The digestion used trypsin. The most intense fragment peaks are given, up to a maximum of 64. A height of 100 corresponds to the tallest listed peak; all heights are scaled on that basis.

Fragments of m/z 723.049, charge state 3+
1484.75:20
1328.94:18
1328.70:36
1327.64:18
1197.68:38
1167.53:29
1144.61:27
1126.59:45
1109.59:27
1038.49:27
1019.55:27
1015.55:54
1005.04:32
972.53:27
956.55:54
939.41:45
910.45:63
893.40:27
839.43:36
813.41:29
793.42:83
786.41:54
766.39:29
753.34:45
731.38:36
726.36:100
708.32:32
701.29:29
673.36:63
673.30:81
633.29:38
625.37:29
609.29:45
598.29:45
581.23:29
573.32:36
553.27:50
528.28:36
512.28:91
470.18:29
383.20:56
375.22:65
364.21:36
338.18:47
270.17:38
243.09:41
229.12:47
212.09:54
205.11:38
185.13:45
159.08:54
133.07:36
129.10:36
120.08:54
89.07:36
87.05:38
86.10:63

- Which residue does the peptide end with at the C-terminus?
  L/I, leucine or isoleucine.

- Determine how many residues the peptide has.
  Its length is 20 residues.

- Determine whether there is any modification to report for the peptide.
  Modified: yes (carbamidomethylation on the N-terminus).

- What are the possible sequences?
  (cam)-TPGLDGAGIALENYLLHDKI 85%

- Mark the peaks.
  86.10 Imm-L/I, 87.05 Imm-N, 375.22 y3, 512.28 y4, 598.29 b6, 625.37 y5, 708.32 b8-H2O, 726.36 b8, 839.43 b9, 910.45 b10, 956.55 y18^2, 1005.04 y19^2, 1015.55 y8, 1126.59 y9-H2O, 1144.61 y9, 1328.70 y11

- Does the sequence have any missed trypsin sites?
  1 (after K19).

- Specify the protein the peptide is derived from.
  Glucokinase (glk, O25731, Helicobacter pylori), residues 317 to 336.

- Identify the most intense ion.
  The identity of the m/z 726.36 peak is b8: the first 8 residues (TPGLDGAG), charge 1+.

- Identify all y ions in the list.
  y3, y4, y5, y8, y9, y11, y18 and y19.